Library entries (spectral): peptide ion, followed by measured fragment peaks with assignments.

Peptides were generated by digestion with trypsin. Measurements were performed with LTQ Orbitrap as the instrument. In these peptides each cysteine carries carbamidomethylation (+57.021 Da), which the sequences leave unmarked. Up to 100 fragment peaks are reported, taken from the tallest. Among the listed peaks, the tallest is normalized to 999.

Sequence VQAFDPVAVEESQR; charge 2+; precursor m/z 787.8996
117.101 67
117.120 42
169.135 101
175.119 68 <y1>
211.106 94 <b2-17>
226.204 57
228.136 369 <b2>
299.174 189 <b3>
341.223 82
345.151 63
565.299 161
648.313 81
747.366 78 <y6>
770.284 75
818.411 150 <y7>
917.479 65 <y8>
1014.522 999 <y9>
1016.484 90
1083.519 76
1129.563 177 <y10>
1130.537 140
1276.571 118
1277.631 81
1347.658 176 <y12>
1488.134 67
Match confidence: 99%